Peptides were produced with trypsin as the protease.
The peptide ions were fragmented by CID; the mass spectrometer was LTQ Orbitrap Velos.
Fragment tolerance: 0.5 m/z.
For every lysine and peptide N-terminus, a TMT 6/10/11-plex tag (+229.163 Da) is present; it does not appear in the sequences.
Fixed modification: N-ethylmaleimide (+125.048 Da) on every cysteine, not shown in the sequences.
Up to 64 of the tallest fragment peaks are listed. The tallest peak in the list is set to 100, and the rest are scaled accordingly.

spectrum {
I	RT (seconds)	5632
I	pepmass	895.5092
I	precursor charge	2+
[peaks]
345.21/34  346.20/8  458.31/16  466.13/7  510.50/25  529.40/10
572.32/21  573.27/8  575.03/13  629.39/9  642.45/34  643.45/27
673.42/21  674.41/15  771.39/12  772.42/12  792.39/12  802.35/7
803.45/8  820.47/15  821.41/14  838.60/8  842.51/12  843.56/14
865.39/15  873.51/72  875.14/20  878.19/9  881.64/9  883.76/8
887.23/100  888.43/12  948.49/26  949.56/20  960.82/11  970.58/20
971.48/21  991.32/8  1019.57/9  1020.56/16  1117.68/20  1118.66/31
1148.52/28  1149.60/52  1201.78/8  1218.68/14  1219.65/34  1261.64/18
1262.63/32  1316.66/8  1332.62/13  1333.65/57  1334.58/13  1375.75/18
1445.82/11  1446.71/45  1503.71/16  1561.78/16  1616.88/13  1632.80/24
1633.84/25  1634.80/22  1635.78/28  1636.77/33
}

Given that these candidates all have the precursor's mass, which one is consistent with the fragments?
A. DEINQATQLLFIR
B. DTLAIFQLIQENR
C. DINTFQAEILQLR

Selected: C, DINTFQAEILQLR.

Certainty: confident, 99%
Fragment ions: 345.21 is b1, 458.31 is b2, 529.40 is y4, 572.32 is b3, 573.27 is b3 13C, 642.45 is y5, 673.42 is b4, 771.39 is y6, 792.39 is a5, 802.35 is b5-H2O, 803.45 is b5-NH3, 820.47 is b5, 842.51 is y7, 948.49 is b6, 970.58 is y8, 1019.57 is b7, 1117.68 is y9, 1148.52 is b8, 1201.78 is y10-NH3, 1218.68 is y10, 1261.64 is b9, 1332.62 is y11, 1445.82 is y12